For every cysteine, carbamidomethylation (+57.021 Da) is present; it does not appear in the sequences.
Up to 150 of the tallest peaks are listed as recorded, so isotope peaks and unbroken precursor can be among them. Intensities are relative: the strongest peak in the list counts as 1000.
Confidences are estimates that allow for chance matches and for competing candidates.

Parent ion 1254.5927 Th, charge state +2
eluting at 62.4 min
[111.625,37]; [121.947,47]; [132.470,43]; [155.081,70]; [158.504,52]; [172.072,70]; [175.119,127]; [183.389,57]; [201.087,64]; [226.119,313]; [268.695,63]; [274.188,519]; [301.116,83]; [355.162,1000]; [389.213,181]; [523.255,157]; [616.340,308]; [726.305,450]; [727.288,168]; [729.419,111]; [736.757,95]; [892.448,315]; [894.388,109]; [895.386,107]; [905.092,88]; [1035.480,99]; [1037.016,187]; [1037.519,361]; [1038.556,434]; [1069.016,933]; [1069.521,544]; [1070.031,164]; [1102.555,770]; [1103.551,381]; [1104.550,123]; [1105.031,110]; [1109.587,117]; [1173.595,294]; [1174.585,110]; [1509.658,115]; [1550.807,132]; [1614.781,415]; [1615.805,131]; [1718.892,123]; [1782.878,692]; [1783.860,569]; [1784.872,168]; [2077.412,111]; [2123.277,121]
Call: NGEAPGAEPAPSAWAPM[Oxidation]ELQVDVR - almost certain
Elemental formula: C108H166N30O37S | Calculated mass: 2507.1751 Da | Mass error: -1.7 ppm | Matched intensity: 76% | Source protein: Killer cell lectin-like receptor subfamily G member 2 (KLRG2, A4D1S0) | Position in protein: 106-129 | Residues the ladder does not order: N1-G2, P5-E8, P9-A10, P11-W14, P16-E18, Q20-V21
Peak annotations: 175.119 = y1; 274.188 = y2; 389.213 = y3; 616.340 = y5; 729.419 = y6; 1102.555 = y9; 1173.595 = y10; 1614.781 = y14; 1782.878 = y16; 1069.016 = y20^2; 172.072 = b2; 301.116 = b3; 726.305 = b8; 894.388 = b10; 1038.556 = y9-64; 1109.587 = y10-64; 1718.892 = y16-64; 1037.016 = y20-64^2; 155.081 = internal-PG; 201.087 = internal-EA; 226.119 = internal-APG; 355.162 = internal-GEAP; 895.386 = b10 M+1; 1037.519 = y20-64^2 M+1; 1069.521 = y20^2 M+1; 1070.031 = y20^2 M+2; 1103.551 = y9 M+1; 1104.550 = y9 M+2

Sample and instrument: The material is from Homo sapiens. Protease: trypsin. Fragmentation was done with HCD.